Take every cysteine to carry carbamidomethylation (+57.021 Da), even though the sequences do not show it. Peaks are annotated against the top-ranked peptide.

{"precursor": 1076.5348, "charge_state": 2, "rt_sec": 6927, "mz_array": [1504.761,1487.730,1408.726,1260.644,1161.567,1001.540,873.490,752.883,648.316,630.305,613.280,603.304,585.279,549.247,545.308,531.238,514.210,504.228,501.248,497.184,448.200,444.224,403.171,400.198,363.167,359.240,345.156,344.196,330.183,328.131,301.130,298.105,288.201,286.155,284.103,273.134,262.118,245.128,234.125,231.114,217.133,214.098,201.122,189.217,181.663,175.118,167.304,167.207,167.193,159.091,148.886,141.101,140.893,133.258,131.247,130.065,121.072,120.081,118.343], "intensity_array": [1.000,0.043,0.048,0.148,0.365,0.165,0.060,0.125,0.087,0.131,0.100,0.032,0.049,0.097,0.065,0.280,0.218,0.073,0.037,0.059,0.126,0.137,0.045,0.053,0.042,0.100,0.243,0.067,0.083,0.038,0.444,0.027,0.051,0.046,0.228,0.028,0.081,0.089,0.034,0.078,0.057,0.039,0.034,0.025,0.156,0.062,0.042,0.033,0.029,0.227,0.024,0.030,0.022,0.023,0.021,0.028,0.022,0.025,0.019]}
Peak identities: {"y1 +R": 175.118, "y2 +L": 288.201, "y3 +A": 359.240, "y5 +GE": 545.308, "y8 +TNL": 873.490, "y10 +GA": 1001.540, "y11 +C": 1161.567, "y12 +V": 1260.644, "y14 +PF": 1504.761, "y14++": 752.883, "b2 +WN": 301.130, "b3 +F": 448.200, "b4 +T": 549.247, "b5 +V": 648.316, "y14-NH3": 1487.730, "b2-NH3": 284.103, "b4-H2O": 531.238, "b5-H2O": 630.305, "a2": 273.134, "int. TV": 201.122, "int. PF-CO": 217.133, "int. NF-CO": 234.125, "int. PF": 245.128, "int. NF": 262.118, "int. VPF": 344.196, "int. NFT-H2O": 345.156, "int. NFT": 363.167, "int. PFVC": 504.228, "F immonium": 120.081, "W immonium": 159.091}
Call: WNFTVPFVCGATNLGEALR, 0.99
Precursor mass error: -1.0 ppm
Matched intensity: 75%
Cleavages seen: 12 of 18
Protein: Pyridoxal 5'-phosphate synthase subunit PdxS (pdxS, P9WII9)
Protein positions: 124-142
Protein's organism: Mycobacterium tuberculosis

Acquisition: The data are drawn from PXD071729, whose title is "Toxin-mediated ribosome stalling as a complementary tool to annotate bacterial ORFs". The origin of the sample is Mycobacterium tuberculosis H37Rv. The proteins were cleaved with trypsin. Acquired on Orbitrap Eclipse.